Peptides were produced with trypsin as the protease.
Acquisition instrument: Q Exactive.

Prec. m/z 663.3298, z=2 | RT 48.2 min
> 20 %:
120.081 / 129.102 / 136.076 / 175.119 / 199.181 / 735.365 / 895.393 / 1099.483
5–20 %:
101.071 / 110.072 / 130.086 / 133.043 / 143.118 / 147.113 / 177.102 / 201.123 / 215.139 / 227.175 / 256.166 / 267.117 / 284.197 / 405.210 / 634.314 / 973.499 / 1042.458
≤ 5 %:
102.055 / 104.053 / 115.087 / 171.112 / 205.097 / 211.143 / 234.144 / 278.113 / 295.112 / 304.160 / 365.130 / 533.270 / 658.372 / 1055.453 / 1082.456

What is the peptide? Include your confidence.
LIGFC(+57.02)TTQTER
Reliability: very strong, 99%

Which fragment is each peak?
175.119 y1, 304.160 y2, 405.210 y3, 533.270 y4, 634.314 y5, 735.365 y6, 895.393 y7, 1042.458 y8, 1099.483 y9, 227.175 b2, 284.197 b3, 1082.456 y9-NH3, 199.181 a2, 143.118 int. IG-CO, 171.112 int. IG, 177.102 int. GF-CO, 205.097 int. GF, 365.130 int. GFC(+57.02), 101.071 Q immonium, 102.055 E immonium, 120.081 F immonium, 133.043 C(cam) immonium

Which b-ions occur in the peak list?
b2 and b3.

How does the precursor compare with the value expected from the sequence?
The calculated m/z is 663.3295, so the error is +0.4 ppm.